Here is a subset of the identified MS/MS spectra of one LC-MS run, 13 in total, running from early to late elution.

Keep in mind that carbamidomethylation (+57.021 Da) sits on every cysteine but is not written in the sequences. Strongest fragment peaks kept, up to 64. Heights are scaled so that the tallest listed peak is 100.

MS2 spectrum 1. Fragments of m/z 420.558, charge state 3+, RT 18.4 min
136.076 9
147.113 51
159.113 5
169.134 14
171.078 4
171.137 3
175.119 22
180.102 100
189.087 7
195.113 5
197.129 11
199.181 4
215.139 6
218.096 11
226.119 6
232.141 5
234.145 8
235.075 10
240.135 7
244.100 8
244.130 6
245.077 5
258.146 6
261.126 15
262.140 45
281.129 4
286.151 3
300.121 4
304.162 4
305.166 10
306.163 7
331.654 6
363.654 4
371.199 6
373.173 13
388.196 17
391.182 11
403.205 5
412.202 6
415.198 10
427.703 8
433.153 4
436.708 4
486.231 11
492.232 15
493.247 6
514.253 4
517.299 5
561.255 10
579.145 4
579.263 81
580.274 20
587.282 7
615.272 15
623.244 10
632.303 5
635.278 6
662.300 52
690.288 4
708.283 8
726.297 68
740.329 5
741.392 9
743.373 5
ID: REEAEKELQK (0.90)
Explained intensity: 15%
Observed mass: 1258.652 Da
Order taken from the database: R1-E2
Interpreted peaks: 147.113 (y1) | 258.146 (y2-NH3) | 286.151 (b2) | 415.198 (b3) | 427.703 (b7-H2O 2+) | 436.708 (b7 2+) | 486.231 (b4) | 493.247 (b8 2+) | 517.299 (y4) | 587.282 (a5) | 615.272 (b5) | 743.373 (b6)

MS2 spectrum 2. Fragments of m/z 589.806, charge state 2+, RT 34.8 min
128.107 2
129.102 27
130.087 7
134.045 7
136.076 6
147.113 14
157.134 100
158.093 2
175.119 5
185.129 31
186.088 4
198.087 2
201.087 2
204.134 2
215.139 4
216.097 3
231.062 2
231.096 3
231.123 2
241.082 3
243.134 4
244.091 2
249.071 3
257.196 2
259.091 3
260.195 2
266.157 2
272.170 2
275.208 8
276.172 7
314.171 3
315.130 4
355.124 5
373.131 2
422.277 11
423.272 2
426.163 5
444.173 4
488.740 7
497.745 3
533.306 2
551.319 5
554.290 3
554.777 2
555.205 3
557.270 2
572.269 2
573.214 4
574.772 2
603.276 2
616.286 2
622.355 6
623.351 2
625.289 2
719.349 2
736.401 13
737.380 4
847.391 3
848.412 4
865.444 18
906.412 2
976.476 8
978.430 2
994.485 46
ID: AIEENAEFKK (0.99)
Explained intensity: 81%
Observed mass: 1177.597 Da
Order taken from the database: none
Interpreted peaks: 129.102 (y1-H2O) | 130.087 (y1-NH3) | 147.113 (y1) | 157.134 (a2) | 158.093 (int(NA-CO)) | 185.129 (b2) | 186.088 (int(NA)) | 201.087 (int(AE)) | 215.139 (int(IE-CO)) | 216.097 (int(EN-CO)) | 231.096 (int(EE-CO)) | 241.082 (int(EE-H2O)) | 243.134 (int(IE)) | 244.091 (int(EN)) | 257.196 (y2-H2O) | 259.091 (int(EE)) | 275.208 (y2) | 276.172 (int(FK)) | 314.171 (b3) | 315.130 (int(ENA)) | 422.277 (y3) | 444.173 (int(EENA)) | 488.740 (y8-H2O 2+) | 497.745 (y8 2+) | 533.306 (y4-H2O) | 551.319 (y4) | 554.290 (y9 2+) | 622.355 (y5) | 736.401 (y6) | 848.412 (y7-NH3) | 865.444 (y7) | 976.476 (y8-H2O) | 994.485 (y8)

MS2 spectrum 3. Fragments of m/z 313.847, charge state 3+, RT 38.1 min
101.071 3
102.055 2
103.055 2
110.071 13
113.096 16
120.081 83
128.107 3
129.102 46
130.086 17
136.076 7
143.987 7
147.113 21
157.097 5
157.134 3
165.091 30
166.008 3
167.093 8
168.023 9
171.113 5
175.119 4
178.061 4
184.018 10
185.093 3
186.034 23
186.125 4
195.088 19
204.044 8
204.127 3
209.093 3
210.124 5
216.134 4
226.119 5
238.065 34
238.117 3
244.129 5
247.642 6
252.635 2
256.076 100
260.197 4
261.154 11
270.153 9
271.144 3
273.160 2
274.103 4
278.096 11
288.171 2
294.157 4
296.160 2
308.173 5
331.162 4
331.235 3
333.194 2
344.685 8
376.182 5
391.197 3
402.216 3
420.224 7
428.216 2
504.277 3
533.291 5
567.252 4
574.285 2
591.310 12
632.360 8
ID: LGHVSDALK (0.90)
Explained intensity: 20%
Observed mass: 938.519 Da
Order taken from the database: L1-G2
Interpreted peaks: 110.071 (imm H) | 129.102 (y1-H2O) | 130.086 (y1-NH3) | 147.113 (y1) | 171.113 (b2) | 204.127 (b4 2+) | 247.642 (b5 2+) | 260.197 (y2) | 308.173 (b3) | 331.235 (y3) | 533.291 (y5) | 632.360 (y6)
Likely co-fragmented peptide: GKFSFPSKDNK, 4+, precursor 314.42. Ions: 186.125 (b2) | 261.154 (y2) | 333.194 (b3) | 376.182 (y3) | 420.224 (b4) | 504.277 (y4) | 591.310 (y5)

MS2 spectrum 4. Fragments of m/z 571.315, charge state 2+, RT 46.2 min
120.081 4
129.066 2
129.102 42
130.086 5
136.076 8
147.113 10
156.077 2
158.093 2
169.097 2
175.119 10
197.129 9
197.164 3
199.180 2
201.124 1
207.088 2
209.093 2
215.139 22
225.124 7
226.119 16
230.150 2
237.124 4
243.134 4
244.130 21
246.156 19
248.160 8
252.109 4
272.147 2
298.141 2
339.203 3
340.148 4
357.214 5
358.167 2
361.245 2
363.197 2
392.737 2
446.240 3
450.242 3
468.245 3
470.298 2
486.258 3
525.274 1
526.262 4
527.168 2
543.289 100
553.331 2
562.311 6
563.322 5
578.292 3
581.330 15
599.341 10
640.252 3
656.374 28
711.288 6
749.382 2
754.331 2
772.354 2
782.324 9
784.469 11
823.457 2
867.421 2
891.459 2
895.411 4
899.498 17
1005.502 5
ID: ELDKLPAEAR (0.99)
Explained intensity: 62%
Observed mass: 1140.615 Da
Order taken from the database: E1-L2, A7-E8
Interpreted peaks: 158.093 (y1-NH3) | 169.097 (int(PA)) | 175.119 (y1) | 215.139 (a2) | 225.124 (b2-H2O) | 243.134 (b2) | 244.130 (int(DK)) | 246.156 (y2) | 272.147 (y5 2+) | 298.141 (int(PAE)) | 340.148 (b3-H2O) | 357.214 (int(LDK)) | 392.737 (y7 2+) | 446.240 (y4) | 468.245 (b4-H2O) | 470.298 (int(LDKL)) | 486.258 (b4) | 525.274 (y5-H2O) | 526.262 (y5-NH3) | 543.289 (y5) | 562.311 (p-H2O 2+) | 581.330 (b5-H2O) | 599.341 (b5) | 656.374 (y6) | 784.469 (y7) | 899.498 (y8)

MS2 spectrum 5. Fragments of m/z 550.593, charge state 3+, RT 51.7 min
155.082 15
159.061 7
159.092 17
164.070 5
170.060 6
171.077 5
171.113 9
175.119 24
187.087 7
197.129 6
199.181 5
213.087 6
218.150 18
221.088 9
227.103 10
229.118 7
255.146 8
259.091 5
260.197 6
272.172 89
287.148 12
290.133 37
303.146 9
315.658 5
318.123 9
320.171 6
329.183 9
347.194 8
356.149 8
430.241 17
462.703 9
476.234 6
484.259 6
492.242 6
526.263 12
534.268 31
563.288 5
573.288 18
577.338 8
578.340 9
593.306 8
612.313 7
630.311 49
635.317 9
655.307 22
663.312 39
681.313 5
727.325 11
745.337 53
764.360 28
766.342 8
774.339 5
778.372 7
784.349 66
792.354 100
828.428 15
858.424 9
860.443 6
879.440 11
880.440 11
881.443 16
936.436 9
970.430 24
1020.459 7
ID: YRVDEELDGPEEAK (0.99)
Explained intensity: 49%
Observed mass: 1648.757 Da
Order taken from the database: Y1-R2, V3-D4, A13-K14
Interpreted peaks: 155.082 (int(GP)) | 218.150 (y2) | 227.103 (int(PE)) | 229.118 (int(LD)) | 259.091 (int(EE)) | 287.148 (y5 2+) | 303.146 (b2-NH3) | 315.658 (y6 2+) | 320.171 (b2) | 329.183 (y3-H2O) | 347.194 (y3) | 356.149 (int(PEE)) | 476.234 (y4) | 534.268 (b4) | 573.288 (y5) | 630.311 (y6) | 635.317 (a5) | 663.312 (b5) | 727.325 (y7-H2O) | 745.337 (y7) | 764.360 (a6) | 774.339 (b6-H2O) | 792.354 (b6) | 858.424 (y8) | 970.430 (y9-NH3) | 1020.459 (b8)

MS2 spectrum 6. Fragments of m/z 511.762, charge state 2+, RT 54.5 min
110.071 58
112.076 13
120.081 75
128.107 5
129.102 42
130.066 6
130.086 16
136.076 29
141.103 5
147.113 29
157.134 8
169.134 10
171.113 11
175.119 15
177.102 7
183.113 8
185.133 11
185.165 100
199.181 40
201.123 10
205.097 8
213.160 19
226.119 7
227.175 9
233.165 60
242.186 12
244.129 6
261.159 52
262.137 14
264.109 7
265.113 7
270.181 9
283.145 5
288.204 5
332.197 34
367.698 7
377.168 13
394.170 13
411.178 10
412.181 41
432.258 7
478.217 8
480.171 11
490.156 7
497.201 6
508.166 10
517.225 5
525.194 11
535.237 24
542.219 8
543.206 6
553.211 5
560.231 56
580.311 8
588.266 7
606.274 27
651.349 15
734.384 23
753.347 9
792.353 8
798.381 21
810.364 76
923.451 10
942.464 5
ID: VIGFAGTDDK (0.99)
Explained intensity: 42%
Observed mass: 1021.509 Da
Order taken from the database: none
Interpreted peaks: 120.081 (imm F) | 129.102 (y1-H2O) | 130.086 (y1-NH3) | 147.113 (y1) | 185.165 (a2) | 213.160 (b2) | 242.186 (a3) | 244.129 (y2-H2O) | 262.137 (y2) | 270.181 (b3) | 377.168 (y3) | 478.217 (y4) | 517.225 (y5-H2O) | 535.237 (y5) | 588.266 (y6-H2O) | 606.274 (y6) | 753.347 (y7) | 792.353 (y8-H2O) | 810.364 (y8) | 923.451 (y9)

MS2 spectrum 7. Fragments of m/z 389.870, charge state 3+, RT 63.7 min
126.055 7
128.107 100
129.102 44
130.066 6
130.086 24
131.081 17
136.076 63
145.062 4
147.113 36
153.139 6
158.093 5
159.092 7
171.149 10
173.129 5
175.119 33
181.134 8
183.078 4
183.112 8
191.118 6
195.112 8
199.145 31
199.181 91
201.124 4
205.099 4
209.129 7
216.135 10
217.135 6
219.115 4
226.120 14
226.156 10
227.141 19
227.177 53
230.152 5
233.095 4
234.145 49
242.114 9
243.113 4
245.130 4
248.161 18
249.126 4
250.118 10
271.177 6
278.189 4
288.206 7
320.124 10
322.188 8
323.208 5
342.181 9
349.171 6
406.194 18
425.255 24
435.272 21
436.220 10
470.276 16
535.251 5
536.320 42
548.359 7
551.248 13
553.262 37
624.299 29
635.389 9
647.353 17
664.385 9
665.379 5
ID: KPPFFDGMTK (0.90)
Explained intensity: 18%
Observed mass: 1166.588 Da
Order taken from the database: K1-P2, G7-M8
Interpreted peaks: 129.102 (y1-H2O) | 130.086 (y1-NH3) | 147.113 (y1) | 209.129 (b2-NH3) | 226.156 (b2) | 230.152 (y2-H2O) | 248.161 (y2) | 323.208 (b3) | 436.220 (y4) | 470.276 (b4) | 551.248 (y5)

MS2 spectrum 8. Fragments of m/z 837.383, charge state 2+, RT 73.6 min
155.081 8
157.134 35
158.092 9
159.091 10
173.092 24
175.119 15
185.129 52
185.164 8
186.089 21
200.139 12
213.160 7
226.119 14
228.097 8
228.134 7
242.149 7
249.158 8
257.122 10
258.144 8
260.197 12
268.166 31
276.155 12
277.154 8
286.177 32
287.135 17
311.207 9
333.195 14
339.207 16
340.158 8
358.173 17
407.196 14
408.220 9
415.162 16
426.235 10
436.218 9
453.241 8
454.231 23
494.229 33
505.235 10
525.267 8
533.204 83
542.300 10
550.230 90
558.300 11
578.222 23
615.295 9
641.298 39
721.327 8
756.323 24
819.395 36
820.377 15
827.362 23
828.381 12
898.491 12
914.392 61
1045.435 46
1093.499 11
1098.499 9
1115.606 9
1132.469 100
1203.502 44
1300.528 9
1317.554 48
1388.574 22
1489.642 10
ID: LATANASMSADFSMEK (0.99)
Explained intensity: 61%
Observed mass: 1672.751 Da
Order taken from the database: L1-A2, E15-K16
Interpreted peaks: 155.081 (int(AT-H2O)) | 157.134 (a2) | 158.092 (int(AN-CO)) | 173.092 (int(AT)) | 185.129 (b2) | 186.089 (int(AN)) | 258.144 (y2-H2O) | 268.166 (b3-H2O) | 276.155 (y2) | 286.177 (b3) | 287.135 (int(TAN)) | 339.207 (b4-H2O) | 358.173 (int(ATAN)) | 407.196 (y3) | 453.241 (b5-H2O) | 454.231 (b5-NH3) | 494.229 (y4) | 525.267 (b6-NH3) | 542.300 (b6) | 641.298 (y5) | 756.323 (y6) | 827.362 (y7) | 828.381 (p-H2O 2+) | 914.392 (y8) | 1045.435 (y9) | 1132.469 (y10) | 1203.502 (y11) | 1300.528 (y12-NH3) | 1317.554 (y12) | 1388.574 (y13) | 1489.642 (y14)

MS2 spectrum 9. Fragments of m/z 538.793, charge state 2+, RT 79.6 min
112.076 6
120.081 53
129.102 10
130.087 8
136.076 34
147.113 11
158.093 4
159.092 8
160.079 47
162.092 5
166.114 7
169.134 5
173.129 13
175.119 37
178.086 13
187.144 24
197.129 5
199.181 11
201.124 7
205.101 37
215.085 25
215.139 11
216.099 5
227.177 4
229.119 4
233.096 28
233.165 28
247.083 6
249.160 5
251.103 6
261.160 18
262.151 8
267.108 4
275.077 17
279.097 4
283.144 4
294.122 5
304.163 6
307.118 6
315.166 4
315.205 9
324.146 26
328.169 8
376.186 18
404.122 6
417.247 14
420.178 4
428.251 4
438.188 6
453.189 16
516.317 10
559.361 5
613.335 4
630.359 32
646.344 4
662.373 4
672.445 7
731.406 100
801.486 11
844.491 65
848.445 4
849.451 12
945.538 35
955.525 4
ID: MTITNVLER (0.99)
Explained intensity: 48%
Observed mass: 1075.571 Da
Order taken from the database: none
Interpreted peaks: 158.093 (y1-NH3) | 175.119 (y1) | 187.144 (int(TI-CO)) | 197.129 (int(TI-H2O)) | 205.101 (a2) | 215.085 (b2-H2O) | 215.139 (int(TI)) | 216.099 (int(TN)) | 233.096 (b2) | 304.163 (y2) | 315.166 (int(TNV)) | 328.169 (b3-H2O) | 417.247 (y3) | 428.251 (int(ITNV)) | 516.317 (y4) | 613.335 (y5-NH3) | 630.359 (y5) | 731.406 (y6) | 844.491 (y7) | 945.538 (y8)

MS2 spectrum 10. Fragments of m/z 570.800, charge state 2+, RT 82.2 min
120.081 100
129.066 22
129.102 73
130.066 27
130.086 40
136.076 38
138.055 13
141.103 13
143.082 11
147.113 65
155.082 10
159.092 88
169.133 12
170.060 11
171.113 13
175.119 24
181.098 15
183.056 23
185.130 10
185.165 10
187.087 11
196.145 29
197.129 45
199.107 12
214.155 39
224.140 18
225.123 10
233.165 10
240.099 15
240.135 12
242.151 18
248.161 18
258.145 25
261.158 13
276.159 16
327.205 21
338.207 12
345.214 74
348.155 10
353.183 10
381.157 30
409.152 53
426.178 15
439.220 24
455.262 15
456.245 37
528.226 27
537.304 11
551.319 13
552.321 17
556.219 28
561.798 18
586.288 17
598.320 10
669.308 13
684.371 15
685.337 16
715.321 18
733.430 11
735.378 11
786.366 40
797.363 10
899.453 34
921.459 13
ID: QLLAEFYEK (0.99)
Explained intensity: 41%
Observed mass: 1139.585 Da
Order taken from the database: Q1-L2, A4-E5
Interpreted peaks: 120.081 (imm F) | 129.102 (y1-H2O) | 130.086 (y1-NH3) | 136.076 (imm Y) | 147.113 (y1) | 214.155 (a2) | 224.140 (b2-H2O) | 225.123 (b2-NH3) | 242.151 (b2) | 258.145 (y2-H2O) | 276.159 (y2) | 338.207 (b3-NH3) | 348.155 (int(AEF)) | 439.220 (y3) | 537.304 (b5-H2O) | 561.798 (p-H2O 2+) | 586.288 (y4) | 684.371 (b6-H2O) | 786.366 (y6) | 899.453 (y7)

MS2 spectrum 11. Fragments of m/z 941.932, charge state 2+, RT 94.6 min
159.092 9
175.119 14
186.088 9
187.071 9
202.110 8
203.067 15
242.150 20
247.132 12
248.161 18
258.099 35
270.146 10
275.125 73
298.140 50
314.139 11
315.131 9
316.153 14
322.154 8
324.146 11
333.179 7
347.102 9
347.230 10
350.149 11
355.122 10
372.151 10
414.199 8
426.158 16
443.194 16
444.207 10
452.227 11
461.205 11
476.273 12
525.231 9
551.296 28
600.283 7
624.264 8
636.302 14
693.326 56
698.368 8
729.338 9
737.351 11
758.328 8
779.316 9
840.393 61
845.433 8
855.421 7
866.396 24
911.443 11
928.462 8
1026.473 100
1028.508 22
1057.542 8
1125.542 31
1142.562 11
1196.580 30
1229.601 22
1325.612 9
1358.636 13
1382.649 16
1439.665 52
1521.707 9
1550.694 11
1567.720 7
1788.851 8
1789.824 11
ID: DSIQGGEAVWFGCEVTK (0.99)
Explained intensity: 53%
Observed mass: 1881.849 Da
Order taken from the database: D1-S2, T16-K17
Interpreted peaks: 159.092 (imm W) | 186.088 (int(QG)) | 187.071 (int(GE)) | 203.067 (b2) | 242.150 (int(IQ)) | 248.161 (y2) | 298.140 (b3-H2O) | 315.131 (int(GGEA)) | 316.153 (b3) | 347.102 (int(GCE)) | 347.230 (y3) | 372.151 (int(QGGE)) | 444.207 (b4) | 476.273 (y4) | 636.302 (y5) | 693.326 (y6) | 758.328 (b8) | 840.393 (y7) | 1026.473 (y8) | 1125.542 (y9) | 1196.580 (y10) | 1325.612 (y11) | 1382.649 (y12) | 1439.665 (y13) | 1550.694 (y14-NH3) | 1567.720 (y14)

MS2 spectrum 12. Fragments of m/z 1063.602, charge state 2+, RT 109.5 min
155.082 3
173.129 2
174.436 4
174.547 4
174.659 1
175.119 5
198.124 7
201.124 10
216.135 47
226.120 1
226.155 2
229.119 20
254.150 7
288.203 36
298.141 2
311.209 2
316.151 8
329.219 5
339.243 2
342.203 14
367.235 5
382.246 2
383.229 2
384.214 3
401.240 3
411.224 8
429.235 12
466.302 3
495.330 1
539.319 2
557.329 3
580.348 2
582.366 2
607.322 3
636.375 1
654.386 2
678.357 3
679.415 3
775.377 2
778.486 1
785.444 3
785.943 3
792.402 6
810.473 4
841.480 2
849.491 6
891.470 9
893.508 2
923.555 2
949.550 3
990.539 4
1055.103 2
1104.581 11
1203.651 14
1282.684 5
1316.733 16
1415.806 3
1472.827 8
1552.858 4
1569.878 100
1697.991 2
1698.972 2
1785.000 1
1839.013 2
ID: IDLSKPGVIVNVVNAGFDLR (0.99)
Explained intensity: 91%
Observed mass: 2125.189 Da
Order taken from the database: I1-D2, G16-D18
Interpreted peaks: 155.082 (int(PG)) | 175.119 (y1) | 198.124 (int(SK-H2O)) | 201.124 (a2) | 216.135 (int(SK)) | 226.155 (int(KP)) | 229.119 (b2) | 254.150 (int(PGV)) | 288.203 (y2) | 298.141 (int(DLS-H2O)) | 311.209 (int(LSK-H2O)) | 316.151 (int(DLS)) | 329.219 (int(LSK)) | 342.203 (b3) | 367.235 (int(PGVI)) | 382.246 (int(KPGV)) | 401.240 (a4) | 411.224 (b4-H2O) | 429.235 (b4) | 466.302 (int(PGVIV)) | 539.319 (b5-H2O) | 557.329 (b5) | 580.348 (int(PGVIVN)) | 607.322 (y5) | 636.375 (b6-H2O) | 654.386 (b6) | 678.357 (y6) | 775.377 (y7-NH3) | 785.444 (y15 2+) | 785.943 (y15 2+ isotope) | 792.402 (y7) | 810.473 (b8) | 849.491 (y16 2+) | 891.470 (y8) | 923.555 (b9) | 949.550 (y18 2+) | 990.539 (y9) | 1104.581 (y10) | 1203.651 (y11) | 1316.733 (y12) | 1415.806 (y13) | 1472.827 (y14) | 1552.858 (y15-NH3) | 1569.878 (y15) | 1785.000 (y17) | 1839.013 (b18)

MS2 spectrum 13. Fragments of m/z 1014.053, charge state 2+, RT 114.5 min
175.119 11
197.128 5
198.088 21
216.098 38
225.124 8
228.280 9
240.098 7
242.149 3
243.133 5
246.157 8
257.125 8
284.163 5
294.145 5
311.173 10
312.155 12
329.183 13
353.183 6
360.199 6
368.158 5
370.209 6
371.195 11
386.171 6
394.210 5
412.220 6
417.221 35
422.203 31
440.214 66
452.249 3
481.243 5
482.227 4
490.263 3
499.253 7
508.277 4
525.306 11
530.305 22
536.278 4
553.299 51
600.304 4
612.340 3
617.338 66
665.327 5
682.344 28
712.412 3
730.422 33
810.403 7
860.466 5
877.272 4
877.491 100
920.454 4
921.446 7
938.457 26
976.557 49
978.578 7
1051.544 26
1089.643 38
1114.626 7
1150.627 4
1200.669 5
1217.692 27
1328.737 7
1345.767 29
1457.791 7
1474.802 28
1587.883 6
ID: (pyro)-QLSQLEQQLVFLSLGNAR (0.99)
Explained intensity: 91%
Observed mass: 2026.091 Da
Order taken from the database: Q1-L2
Interpreted peaks: 175.119 (y1) | 197.128 (a2) | 198.088 (int(SQ-H2O)) | 216.098 (int(SQ)) | 225.124 (b2) | 242.149 (int(QL)) | 243.133 (int(LE)) | 246.157 (y2) | 257.125 (int(QQ)) | 284.163 (a3) | 294.145 (b3-H2O) | 311.173 (int(LSQ-H2O)) | 312.155 (b3) | 329.183 (int(LSQ)) | 353.183 (int(QLE-H2O)) | 360.199 (y3) | 368.158 (int(EQQ-H2O)) | 370.209 (int(QQL)) | 371.195 (int(QLE)) | 386.171 (int(EQQ)) | 412.220 (a4) | 417.221 (y4) | 422.203 (b4-H2O) | 440.214 (b4) | 499.253 (int(QLEQ)) | 525.306 (a5) | 530.305 (y5) | 553.299 (b5) | 617.338 (y6) | 682.344 (b6) | 712.412 (y7-H2O) | 730.422 (y7) | 810.403 (b7) | 860.466 (y8-NH3) | 877.491 (y8) | 920.454 (b8-H2O) | 938.457 (b8) | 976.557 (y9) | 1051.544 (b9) | 1089.643 (y10) | 1200.669 (y11-NH3) | 1217.692 (y11) | 1328.737 (y12-NH3) | 1345.767 (y12) | 1474.802 (y13) | 1587.883 (y14)

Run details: Organism of origin: Bombyx mori. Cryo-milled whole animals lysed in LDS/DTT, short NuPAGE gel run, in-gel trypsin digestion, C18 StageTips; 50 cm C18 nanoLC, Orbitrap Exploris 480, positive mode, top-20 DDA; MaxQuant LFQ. Sample conditions: material: whole animal; time: egg, freshly laid (white); stage: egg. The digest was prepared with trypsin. Fragmentation by HCD; spectra measured on Orbitrap Exploris 480.